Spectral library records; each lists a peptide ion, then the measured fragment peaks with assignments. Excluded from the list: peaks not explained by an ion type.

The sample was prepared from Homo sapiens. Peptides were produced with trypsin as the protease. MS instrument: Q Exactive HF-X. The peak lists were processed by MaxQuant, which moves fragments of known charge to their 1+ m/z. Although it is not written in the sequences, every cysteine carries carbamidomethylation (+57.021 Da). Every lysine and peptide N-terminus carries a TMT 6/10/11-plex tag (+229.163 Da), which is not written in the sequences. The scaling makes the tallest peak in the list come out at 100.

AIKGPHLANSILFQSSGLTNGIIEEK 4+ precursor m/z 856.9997
-----
1) 101.071 , 10 (imm Q)
2) 102.055 , 2 (imm E)
3) 110.072 , 14 (imm H)
4) 120.081 , 24 (imm F)
5) 143.118 , 4 (int GL-CO)
6) 155.082 , 2 (int GP)
7) 171.113 , 2 (int GL)
8) 172.072 , 5 (int NG)
9) 198.088 , 4 (int QS-H2O)
10) 215.140 , 4 (int LT)
11) 216.098 , 8 (int QS)
12) 230.171 , 50 (tag ion)
13) 233.166 , 2 (int LF-CO)
14) 261.161 , 3 (int LF)
15) 273.120 , 12 (int ANS)
16) 276.135 , 7 (int FQ)
17) 285.157 , 5 (int NGI)
18) 301.208 , 4 (b1+)
19) 376.277 , 45 (y1+)
20) 386.205 , 3 (int LANS)
21) 487.309 , 3 (y2-H2O+)
22) 505.320 , 26 (y2+)
23) 616.353 , 6 (y3-H2O+)
24) 634.363 , 47 (y3+)
25) 747.447 , 66 (y4+)
26) 771.552 , 3 (b3+)
27) 860.532 , 7 (y5+)
28) 917.553 , 13 (y6+)
29) 1031.598 , 10 (y7+)
30) 1034.690 , 10 (a6+)
31) 1062.686 , 37 (b6+)
32) 1115.620 , 2 (y8-NH3+)
33) 1132.644 , 9 (y8+)
34) 1147.776 , 7 (a7+)
35) 1175.770 , 23 (b7+)
36) 1246.807 , 23 (b8+)
37) 1360.850 , 41 (b9+)
38) 1419.888 , 13 (a10+)
39) 1429.872 , 70 (b10-H2O+)
40) 1447.883 , 81 (b10+)
41) 1532.973 , 36 (a11+)
42) 1542.956 , 59 (b11-H2O+)
43) 1560.968 , 65 (b11+)
44) 1646.059 , 7 (a12+)
45) 1657.038 , 5 (b12-NH3+)
46) 1674.052 , 100 (b12+)
47) 1793.128 , 5 (a13+)
48) 1821.121 , 34 (b13+)
49) 1921.185 , 2 (a14+)
50) 1949.182 , 23 (b14+)
51) 2018.206 , 7 (b15-H2O+)
52) 2036.213 , 4 (b15+)
53) 2162.257 , 9 (b17-H2O+)
54) 2180.262 , 5 (b17+)
55) 2565.463 , 7 (b21+)
-----
Confidence in the match: almost certain, 99%

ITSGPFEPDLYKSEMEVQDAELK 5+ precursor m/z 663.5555
-----
1) 101.071 , 6 (imm Q)
2) 102.055 , 21 (imm E)
3) 104.053 , 6 (imm M)
4) 120.081 , 8 (imm F)
5) 136.076 , 13 (imm Y)
6) 155.082 , 3 (int GP)
7) 159.077 , 4 (int DA-CO)
8) 173.093 , 2 (int AE-CO)
9) 185.093 , 5 (int PD-CO)
10) 187.072 , 4 (int DA)
11) 201.087 , 5 (int AE)
12) 201.124 , 4 (int DL-CO)
13) 213.088 , 25 (int PD)
14) 217.083 , 4 (int SE)
15) 217.134 , 8 (int PF-CO)
16) 228.135 , 4 (int VQ)
17) 229.119 , 2 (int DL)
18) 230.171 , 41 (tag ion)
19) 233.096 , 2 (int EM-CO)
20) 244.094 , 8 (int QD)
21) 245.129 , 3 (int PF)
22) 245.184 , 3 (y2++)
23) 261.091 , 11 (int EM)
24) 315.131 , 3 (int QDA)
25) 315.260 , 6 (a1+)
26) 316.115 , 2 (int DAE)
27) 326.172 , 12 (int PDL)
28) 343.162 , 5 (int VQD)
29) 343.255 , 13 (b1+)
30) 348.123 , 2 (int SEM)
31) 374.172 , 6 (int PFE)
32) 376.277 , 82 (y1+)
33) 444.302 , 9 (b2+)
34) 477.166 , 3 (int SEME)
35) 489.361 , 56 (y2+)
36) 513.325 , 4 (b3-H2O+)
37) 521.330 , 5 (int YK)
38) 531.335 , 12 (b3+)
39) 560.362 , 3 (a4+)
40) 570.346 , 13 (b4-H2O+)
41) 574.341 , 3 (int KSE)
42) 588.357 , 100 (b4+)
43) 600.393 , 5 (y3-H2O+)
44) 618.404 , 27 (y3+)
45) 634.415 , 2 (int LYK)
46) 685.410 , 12 (b5+)
47) 689.441 , 15 (y4+)
48) 705.385 , 3 (int KSEM)
49) 737.406 , 4 (int YKSE)
50) 804.475 , 23 (y5+)
51) 814.468 , 2 (b6-H2O+)
52) 832.479 , 26 (b6+)
53) 846.495 , 18 (int PDLYK)
54) 914.516 , 5 (y6-H2O+)
55) 915.504 , 3 (y6-NH3+)
56) 932.528 , 4 (y6+)
57) 933.529 , 17 (a7+)
58) 961.522 , 27 (b7+)
59) 1062.570 , 15 (y14-NH3++)
60) 1173.600 , 4 (b9+)
61) 1304.644 , 3 (b19-NH3++)
62) 1807.011 , 4 (b12+)
63) 2023.085 , 4 (b14+)
64) 2283.170 , 5 (b16+)
-----
Confidence in the match: almost certain, 99%

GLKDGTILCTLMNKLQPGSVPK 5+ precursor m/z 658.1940
-----
1) 101.071 , 3 (imm Q)
2) 104.053 , 5 (imm M)
3) 133.043 , 6 (imm C(cam))
4) 155.082 , 7 (int PG)
5) 224.104 , 13 (int PGS-H2O)
6) 230.171 , 42 (tag ion)
7) 237.169 , 22 (y2++)
8) 242.114 , 9 (int PGS)
9) 242.151 , 2 (int LQ)
10) 341.183 , 3 (int PGSV)
11) 376.277 , 22 (y1+)
12) 472.308 , 7 (int NK)
13) 473.330 , 100 (y2+)
14) 572.397 , 2 (y3+)
15) 585.394 , 3 (int NKL)
16) 599.410 , 3 (int KLQ)
17) 603.350 , 11 (int MNK)
18) 713.450 , 7 (int NKLQ)
19) 716.437 , 7 (int LMNK)
20) 757.535 , 2 (b3+)
21) 795.496 , 2 (y6-H2O+)
22) 813.506 , 18 (y6+)
23) 872.563 , 21 (b4+)
24) 929.585 , 3 (b5+)
25) 1002.638 , 6 (a6+)
26) 1012.622 , 8 (b6-H2O+)
27) 1030.633 , 40 (b6+)
28) 1115.722 , 13 (a7+)
29) 1125.707 , 4 (b7-H2O+)
30) 1143.718 , 62 (b7+)
31) 1228.807 , 4 (a8+)
32) 1256.802 , 38 (b8+)
33) 1388.837 , 7 (a9+)
34) 1416.833 , 17 (b9+)
35) 1499.870 , 20 (b10-H2O+)
36) 1517.880 , 20 (b10+)
37) 1525.951 , 3 (y10+)
38) 1602.968 , 2 (a11+)
39) 1612.954 , 4 (b11-H2O+)
40) 1630.966 , 11 (b11+)
41) 1656.993 , 4 (y11+)
42) 1762.006 , 2 (b12+)
43) 1876.046 , 2 (b13+)
44) 2205.315 , 4 (a14+)
45) 2233.309 , 25 (b14+)
46) 2318.399 , 2 (a15+)
47) 2346.393 , 11 (b15+)
48) 2457.432 , 2 (b16-NH3+)
49) 2474.451 , 11 (b16+)
-----
Confidence in the match: almost certain, 99%

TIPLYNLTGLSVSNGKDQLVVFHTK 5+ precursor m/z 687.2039
-----
1) 110.072 , 50 (imm H)
2) 120.081 , 34 (imm F)
3) 136.076 , 100 (imm Y)
4) 230.171 , 61 (tag ion)
5) 240.135 , 5 (int GLS-H2O)
6) 258.146 , 6 (int GLS)
7) 331.219 , 20 (b1+)
8) 358.266 , 6 (y1-H2O+)
9) 376.277 , 44 (y1+)
10) 416.308 , 6 (a2+)
11) 444.304 , 76 (b2+)
12) 477.326 , 50 (y2+)
13) 541.357 , 11 (b3+)
14) 596.375 , 16 (y3-H2O+)
15) 614.385 , 51 (y3+)
16) 626.447 , 13 (a4+)
17) 654.442 , 90 (b4+)
18) 743.444 , 8 (y4-H2O+)
19) 761.454 , 40 (y4+)
20) 789.510 , 6 (a5+)
21) 817.505 , 30 (b5+)
22) 860.523 , 23 (y5+)
23) 931.550 , 37 (b6+)
24) 959.593 , 8 (y6+)
25) 1044.634 , 6 (b7+)
26) 1931.119 , 22 (y13+)
-----
Confidence in the match: almost certain, 99%